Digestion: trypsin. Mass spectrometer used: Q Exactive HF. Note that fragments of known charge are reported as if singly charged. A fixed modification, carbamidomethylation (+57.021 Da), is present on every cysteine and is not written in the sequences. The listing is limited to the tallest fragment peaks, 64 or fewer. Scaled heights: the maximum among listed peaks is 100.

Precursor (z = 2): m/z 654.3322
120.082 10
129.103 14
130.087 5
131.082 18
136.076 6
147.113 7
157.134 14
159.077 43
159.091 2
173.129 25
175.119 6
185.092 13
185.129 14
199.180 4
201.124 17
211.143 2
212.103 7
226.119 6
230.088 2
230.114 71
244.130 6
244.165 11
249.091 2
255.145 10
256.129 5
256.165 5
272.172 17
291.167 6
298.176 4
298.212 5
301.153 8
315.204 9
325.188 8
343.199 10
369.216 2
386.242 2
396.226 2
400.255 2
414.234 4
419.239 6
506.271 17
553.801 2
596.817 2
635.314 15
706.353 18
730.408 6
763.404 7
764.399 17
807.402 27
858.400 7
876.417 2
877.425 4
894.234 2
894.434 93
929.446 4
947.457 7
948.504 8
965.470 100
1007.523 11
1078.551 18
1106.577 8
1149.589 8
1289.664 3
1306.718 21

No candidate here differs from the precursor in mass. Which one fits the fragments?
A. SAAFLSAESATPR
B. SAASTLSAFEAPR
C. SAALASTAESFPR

SAALASTAESFPR, labeled C. Matched fragment ions of the b and y series: 6 for A, 7 for B and 15 for C.

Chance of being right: 99%
Fragment assignments:
m/z 175.119: y1
m/z 272.172: y2
m/z 419.239: y3
m/z 506.271: y4
m/z 635.314: y5
m/z 706.353: y6
m/z 807.402: y7
m/z 894.434: y8
m/z 965.470: y9
m/z 1078.551: y10
m/z 1149.589: y11
m/z 159.077: b2
m/z 230.114: b3
m/z 343.199: b4
m/z 414.234: b5
m/z 255.145: y2-17
m/z 876.417: y8-18
m/z 947.457: y9-18
m/z 212.103: b3-18
m/z 325.188: b4-18
m/z 396.226: b5-18
m/z 131.082: a2
m/z 315.204: a4
m/z 386.242: a5
m/z 157.134: AL-28 internal
m/z 185.129: AL internal
m/z 256.165: AAL internal
m/z 120.082: immonium F